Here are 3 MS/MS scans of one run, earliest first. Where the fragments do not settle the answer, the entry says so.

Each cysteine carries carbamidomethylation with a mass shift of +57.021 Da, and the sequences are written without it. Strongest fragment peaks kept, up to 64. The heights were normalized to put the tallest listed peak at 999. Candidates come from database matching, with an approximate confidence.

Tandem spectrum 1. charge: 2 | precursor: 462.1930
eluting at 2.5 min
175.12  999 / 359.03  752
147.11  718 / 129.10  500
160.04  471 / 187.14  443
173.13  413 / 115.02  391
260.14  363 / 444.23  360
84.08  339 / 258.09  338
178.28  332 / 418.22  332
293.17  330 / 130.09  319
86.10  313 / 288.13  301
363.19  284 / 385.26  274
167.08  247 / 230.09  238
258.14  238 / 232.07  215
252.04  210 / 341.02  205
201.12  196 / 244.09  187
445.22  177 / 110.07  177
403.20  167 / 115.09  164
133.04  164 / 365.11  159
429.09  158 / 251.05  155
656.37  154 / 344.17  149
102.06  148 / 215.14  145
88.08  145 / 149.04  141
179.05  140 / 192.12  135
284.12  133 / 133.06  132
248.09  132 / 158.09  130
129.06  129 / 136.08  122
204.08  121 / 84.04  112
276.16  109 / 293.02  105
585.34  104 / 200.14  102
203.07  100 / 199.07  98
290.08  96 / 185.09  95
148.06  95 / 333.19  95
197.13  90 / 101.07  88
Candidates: none found
Precursor neutral mass: 922.371 Da

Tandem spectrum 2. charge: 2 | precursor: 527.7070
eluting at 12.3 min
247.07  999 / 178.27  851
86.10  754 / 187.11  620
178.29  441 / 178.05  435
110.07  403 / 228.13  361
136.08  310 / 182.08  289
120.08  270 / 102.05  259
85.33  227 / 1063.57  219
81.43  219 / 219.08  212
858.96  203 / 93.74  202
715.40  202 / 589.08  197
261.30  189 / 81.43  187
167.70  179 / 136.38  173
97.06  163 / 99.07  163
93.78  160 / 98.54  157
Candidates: none found
Precursor neutral mass: 1053.399 Da

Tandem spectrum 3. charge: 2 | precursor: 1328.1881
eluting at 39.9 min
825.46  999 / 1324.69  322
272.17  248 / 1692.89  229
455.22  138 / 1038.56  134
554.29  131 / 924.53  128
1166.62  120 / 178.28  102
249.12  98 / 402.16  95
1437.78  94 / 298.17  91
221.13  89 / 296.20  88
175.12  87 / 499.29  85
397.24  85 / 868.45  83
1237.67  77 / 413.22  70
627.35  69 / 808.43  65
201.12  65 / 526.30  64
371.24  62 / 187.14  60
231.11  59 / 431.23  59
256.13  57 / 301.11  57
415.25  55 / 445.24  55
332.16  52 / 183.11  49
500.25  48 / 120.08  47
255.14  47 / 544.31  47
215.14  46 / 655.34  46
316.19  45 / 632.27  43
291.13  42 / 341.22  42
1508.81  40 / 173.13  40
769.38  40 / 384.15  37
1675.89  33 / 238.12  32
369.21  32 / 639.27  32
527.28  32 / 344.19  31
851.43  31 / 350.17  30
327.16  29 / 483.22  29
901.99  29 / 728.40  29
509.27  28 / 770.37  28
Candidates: no peptide assigned
Precursor neutral mass: 2654.362 Da

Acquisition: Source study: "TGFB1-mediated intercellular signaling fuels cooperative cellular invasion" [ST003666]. Species sampled: Homo sapiens. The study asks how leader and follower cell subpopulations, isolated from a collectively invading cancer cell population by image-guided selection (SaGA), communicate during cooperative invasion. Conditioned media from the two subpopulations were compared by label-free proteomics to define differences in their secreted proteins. Recorded for this sample: material: conditioned medium; strain: leader subpopulation. The proteins had been digested by trypsin. Note that the data were acquired on Thermo Orbitrap Fusion Lumos Tribrid with HCD fragmentation.